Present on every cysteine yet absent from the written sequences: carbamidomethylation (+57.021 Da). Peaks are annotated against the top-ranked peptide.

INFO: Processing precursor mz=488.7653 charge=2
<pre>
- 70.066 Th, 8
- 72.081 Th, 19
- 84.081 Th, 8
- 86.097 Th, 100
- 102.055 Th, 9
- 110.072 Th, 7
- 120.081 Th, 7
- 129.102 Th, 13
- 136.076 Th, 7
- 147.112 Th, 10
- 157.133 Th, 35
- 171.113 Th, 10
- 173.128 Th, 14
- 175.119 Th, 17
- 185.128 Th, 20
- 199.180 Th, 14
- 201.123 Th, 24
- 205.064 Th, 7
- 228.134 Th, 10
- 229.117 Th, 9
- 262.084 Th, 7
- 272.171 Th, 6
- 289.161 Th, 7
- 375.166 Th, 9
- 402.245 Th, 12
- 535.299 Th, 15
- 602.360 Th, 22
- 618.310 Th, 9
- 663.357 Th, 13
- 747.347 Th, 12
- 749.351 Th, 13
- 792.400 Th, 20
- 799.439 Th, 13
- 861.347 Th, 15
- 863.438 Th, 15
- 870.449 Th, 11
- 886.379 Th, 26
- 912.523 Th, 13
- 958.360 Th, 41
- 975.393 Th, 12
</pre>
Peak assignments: imm(L/I) (86.10); b2 (171.11); y1 (175.12); b3 (228.13); internal GGM[+15.9949] (262.08); b4 (375.17); y4 (402.25); y6 (602.36); y9-CH4SO (799.44); y9 (863.44)
ID: LGGM[+15.9949]LSGLGR
How sure: 99%
Modified residues: oxidation on M4; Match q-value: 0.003; Measured neutral mass: 975.516 Da

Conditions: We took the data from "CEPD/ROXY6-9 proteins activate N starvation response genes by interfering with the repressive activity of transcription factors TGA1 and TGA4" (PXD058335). Material from Arabidopsis thaliana was analysed. The digesting enzyme was trypsin. These spectra were measured on Q Exactive HF. Processing: isotope clusters collapsed and converted to charge 1; other peaks left as measured.